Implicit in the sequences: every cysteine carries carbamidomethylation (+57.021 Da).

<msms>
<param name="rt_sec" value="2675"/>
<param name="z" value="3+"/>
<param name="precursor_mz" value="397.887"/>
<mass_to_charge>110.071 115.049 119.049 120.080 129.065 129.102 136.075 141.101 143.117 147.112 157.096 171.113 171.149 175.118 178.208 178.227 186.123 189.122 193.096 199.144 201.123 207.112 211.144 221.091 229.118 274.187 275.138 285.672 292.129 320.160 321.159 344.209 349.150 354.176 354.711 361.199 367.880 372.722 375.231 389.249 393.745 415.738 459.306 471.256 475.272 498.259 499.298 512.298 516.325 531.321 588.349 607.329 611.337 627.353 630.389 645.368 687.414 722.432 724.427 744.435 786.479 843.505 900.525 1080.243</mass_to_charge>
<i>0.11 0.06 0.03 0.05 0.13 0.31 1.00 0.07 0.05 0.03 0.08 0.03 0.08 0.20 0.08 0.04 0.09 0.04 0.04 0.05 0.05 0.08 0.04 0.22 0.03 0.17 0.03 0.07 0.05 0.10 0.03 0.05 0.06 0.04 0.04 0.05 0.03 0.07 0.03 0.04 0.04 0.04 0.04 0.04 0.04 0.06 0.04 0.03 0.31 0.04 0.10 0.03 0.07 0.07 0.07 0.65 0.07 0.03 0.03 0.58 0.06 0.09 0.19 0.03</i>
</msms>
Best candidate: GAYGVVEK[GG]VR
Confidence: almost certain
Next best: none
Matched intensity: 70%; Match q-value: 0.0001; Order not fixed by the main ion series: G1-A2
What each peak is:
b2: 129.065
internal-GV-CO: 129.102
immonium Y: 136.075
internal-GV: 157.096
internal-VV-CO: 171.149
y1: 175.118
internal-YG-CO: 193.096
internal-VV: 199.144
internal-VE-CO: 201.123
internal-YG: 221.091
internal-VE: 229.118
y2: 274.187
b3: 292.129
internal-YGV: 320.160
b4: 349.150
y5 2+: 372.722
internal-VEK[GG]: 471.256
y3-NH3: 499.298
y3: 516.325
y4-H2O: 627.353
y4: 645.368
y5: 744.435
y6: 843.505
y7: 900.525

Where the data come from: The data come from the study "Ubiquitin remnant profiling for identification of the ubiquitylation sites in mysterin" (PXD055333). The sample was prepared from Homo sapiens. Sample conditions: strain: HEK293T; material: cells; genotype: mysterin RING finger mutant (H4014N) overexpression; extract: K-ε-GG ubiquitin remnant peptide enrichment. Proteolytic enzyme: trypsin. MS2 spectra: HCD, acquired on Orbitrap Fusion Lumos.